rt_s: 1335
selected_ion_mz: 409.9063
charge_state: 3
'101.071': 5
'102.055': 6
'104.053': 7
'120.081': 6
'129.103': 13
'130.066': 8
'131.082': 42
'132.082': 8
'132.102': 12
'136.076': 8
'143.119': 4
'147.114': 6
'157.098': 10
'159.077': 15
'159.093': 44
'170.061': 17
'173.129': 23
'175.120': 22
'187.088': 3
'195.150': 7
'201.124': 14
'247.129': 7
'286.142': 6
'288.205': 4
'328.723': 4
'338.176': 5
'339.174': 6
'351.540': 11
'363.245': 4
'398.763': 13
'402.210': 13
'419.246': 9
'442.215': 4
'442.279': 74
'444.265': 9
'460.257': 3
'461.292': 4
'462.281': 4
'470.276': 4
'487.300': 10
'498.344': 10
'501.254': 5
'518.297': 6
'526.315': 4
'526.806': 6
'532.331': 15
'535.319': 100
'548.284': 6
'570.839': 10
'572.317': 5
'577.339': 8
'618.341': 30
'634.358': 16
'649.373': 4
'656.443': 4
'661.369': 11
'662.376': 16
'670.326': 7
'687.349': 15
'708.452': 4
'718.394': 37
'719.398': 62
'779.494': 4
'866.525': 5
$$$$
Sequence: SAWSAARPLIR
Reliability: secure
PTMs: none | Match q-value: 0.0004 | Protein: Anaerobic glycerol-3-phosphate dehydrogenase, subunit A, truncation (DVU_2673, Q728D0) | Location: 300-310 | Order taken from the database: A6-R7, P8-L9
Interpreted peaks: 535.319 [y9++], 442.279 [y8++], 159.093 [W immonium], 131.082 [a2], 175.120 [y1], 159.077 [b2], 398.763 [y7++], 570.839 [y10++], 498.344 [y4], 526.806 [y9-NH3++], 518.297 [b10-H2O++], 866.525 [y8-NH3], 779.494 [y7-NH3], 288.205 [y2], 363.245 [y6++], 708.452 [y6-NH3], 526.315 [y9-H2O++]
Likely also present: VGELMLR, charge 2, m/z 409.24; its peaks: 157.098 [b2], 286.142 [b3], 419.246 [y3], 532.331 [y4], 661.369 [y5], 718.394 [y6]

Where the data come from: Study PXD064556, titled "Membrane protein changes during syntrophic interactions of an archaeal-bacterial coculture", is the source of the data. Organisms in this study: Nitratidesulfovibrio vulgaris str. Hildenborough and Methanococcus maripaludis S2. Recorded for this sample: material: whole cells; medium: CCMA medium, anaerobic, 37 °C; time: stationary phase. Proteins were cut into peptides with trypsin. These are HCD spectra acquired on Orbitrap Exploris 480.